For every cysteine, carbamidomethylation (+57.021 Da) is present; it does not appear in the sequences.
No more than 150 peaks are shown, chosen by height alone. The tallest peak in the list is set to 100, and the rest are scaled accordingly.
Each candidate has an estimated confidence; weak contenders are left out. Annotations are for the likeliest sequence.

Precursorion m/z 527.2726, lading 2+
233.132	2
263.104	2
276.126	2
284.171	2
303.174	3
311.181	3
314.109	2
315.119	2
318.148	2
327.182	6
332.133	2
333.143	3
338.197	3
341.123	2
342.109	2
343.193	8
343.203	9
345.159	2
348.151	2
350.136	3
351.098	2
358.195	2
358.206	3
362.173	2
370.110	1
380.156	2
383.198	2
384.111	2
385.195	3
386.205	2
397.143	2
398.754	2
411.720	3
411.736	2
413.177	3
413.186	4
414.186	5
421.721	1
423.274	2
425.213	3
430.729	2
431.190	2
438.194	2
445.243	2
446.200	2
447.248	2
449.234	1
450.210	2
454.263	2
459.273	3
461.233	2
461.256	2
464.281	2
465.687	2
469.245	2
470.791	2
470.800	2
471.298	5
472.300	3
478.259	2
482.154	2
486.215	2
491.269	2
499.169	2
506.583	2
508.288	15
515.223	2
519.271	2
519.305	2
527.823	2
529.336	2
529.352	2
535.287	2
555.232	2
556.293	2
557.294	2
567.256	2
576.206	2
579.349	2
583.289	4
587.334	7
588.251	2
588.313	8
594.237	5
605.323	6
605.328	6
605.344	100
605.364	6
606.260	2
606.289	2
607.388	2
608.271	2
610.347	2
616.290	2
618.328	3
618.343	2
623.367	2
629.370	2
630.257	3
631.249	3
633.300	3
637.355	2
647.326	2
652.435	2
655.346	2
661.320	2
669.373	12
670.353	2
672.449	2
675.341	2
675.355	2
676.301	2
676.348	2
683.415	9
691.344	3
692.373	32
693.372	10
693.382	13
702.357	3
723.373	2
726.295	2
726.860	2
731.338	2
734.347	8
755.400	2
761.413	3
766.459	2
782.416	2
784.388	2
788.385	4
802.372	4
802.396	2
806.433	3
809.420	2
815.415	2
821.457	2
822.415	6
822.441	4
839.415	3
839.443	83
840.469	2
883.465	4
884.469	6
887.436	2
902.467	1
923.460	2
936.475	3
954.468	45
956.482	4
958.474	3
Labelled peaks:
508.288  y4
605.344  y5
303.174  y5^2+
692.373  y6
839.443  y7
954.468  y8
362.173  b3
588.313  y5-17
675.341  y6-17
822.415  y7-17
431.190  b4-18
263.104  internal DF
350.136  internal DFS
676.348  y6-17 isotope
693.372  y6 isotope
693.382  y6 isotope
Match: VDFSPYGLR (0.99)
PTMs: none
Molecular formula: C49H72N12O14
Monoisotopic mass: 1052.5291 Da
Mass error: +1.5 ppm
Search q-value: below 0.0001
Protein's organism: Chryseobacterium nematophagum
Precursor neutral mass: 1052.531 Da

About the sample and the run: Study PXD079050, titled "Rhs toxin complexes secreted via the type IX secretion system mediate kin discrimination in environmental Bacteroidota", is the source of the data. Sample organism: Chryseobacterium nematophagum. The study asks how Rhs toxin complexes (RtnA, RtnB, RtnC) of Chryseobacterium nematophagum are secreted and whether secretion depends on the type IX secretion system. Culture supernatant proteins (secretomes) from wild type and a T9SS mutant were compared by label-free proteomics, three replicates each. Protease: trypsin. Acquisition instrument: timsTOF HT.